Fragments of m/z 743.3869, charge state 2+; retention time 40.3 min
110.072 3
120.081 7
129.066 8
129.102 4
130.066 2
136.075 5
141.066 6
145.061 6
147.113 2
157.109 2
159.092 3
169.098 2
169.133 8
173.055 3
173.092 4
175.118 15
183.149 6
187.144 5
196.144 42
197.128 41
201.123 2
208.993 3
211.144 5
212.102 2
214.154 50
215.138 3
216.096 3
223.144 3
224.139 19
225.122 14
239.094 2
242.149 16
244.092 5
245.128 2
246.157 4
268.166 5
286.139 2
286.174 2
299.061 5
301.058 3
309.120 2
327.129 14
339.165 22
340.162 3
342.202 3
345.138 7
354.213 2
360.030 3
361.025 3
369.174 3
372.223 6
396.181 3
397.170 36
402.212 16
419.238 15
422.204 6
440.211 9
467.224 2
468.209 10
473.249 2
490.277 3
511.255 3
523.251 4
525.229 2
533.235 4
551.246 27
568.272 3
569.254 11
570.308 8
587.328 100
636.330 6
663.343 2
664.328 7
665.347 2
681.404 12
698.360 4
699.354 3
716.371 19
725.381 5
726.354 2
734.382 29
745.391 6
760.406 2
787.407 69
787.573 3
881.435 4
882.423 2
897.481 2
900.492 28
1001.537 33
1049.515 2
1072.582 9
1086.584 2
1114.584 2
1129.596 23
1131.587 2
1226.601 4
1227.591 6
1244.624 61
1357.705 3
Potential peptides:
1. QLN[+0.9840]GATIAEPAPFR - very likely
2. QLN[+0.9840]GATLAEPAPFR - long shot
Mods: deamidation on N3
Chemical formula: C66H104N18O21
Theoretical neutral mass: 1484.7623 Da
Precursor error: -2.1 ppm
Precursor neutral mass: 1484.759 Da
Explained peaks, taking the likeliest candidate:
- Imm-F, 120.08
- internal GA, 129.07
- internal N[+0.9840]G-CO, 145.06
- y1-H2O+, 157.11
- internal PA, 169.10
- internal N[+0.9840]G, 173.06
- internal AT, 173.09
- y1+, 175.12
- internal TI-CO, 187.14
- internal TI-H2O, 197.13
- a2+, 214.15
- internal TI, 215.14
- b2-H2O+, 224.14
- b2-NH3+, 225.12
- b2+, 242.15
- internal N[+0.9840]GA, 244.09
- internal PF, 245.13
- internal ATI-H2O, 268.17
- internal LN[+0.9840]G, 286.14
- internal ATI, 286.17
- b3-H2O+, 339.17
- internal N[+0.9840]GAT, 345.14
- internal AEPA, 369.17
- b4-NH3+, 397.17
- y3-NH3+, 402.21
- y3+, 419.24
- b5-H2O+, 467.22
- b5-NH3+, 468.21
- y4-NH3+, 473.25
- y4+, 490.28
- b6-H2O+, 568.27
- b6-NH3+, 569.25
- y5-NH3+, 570.31
- y5+, 587.33
- y6-H2O+, 698.36
- y6+, 716.37
- precursor-H2O++, 734.38
- y7+, 787.41
- b9-H2O+, 881.44
- b9-NH3+, 882.42
- y8+, 900.49
- y9+, 1001.54
- b11-H2O+, 1049.52
- y10+, 1072.58
- y11+, 1129.60
- y12-NH3+, 1227.59
- y12+, 1244.62
- y13+, 1357.71

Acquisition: For digestion, trypsin was used. Spectra from Q Exactive, fragmentation method HCD.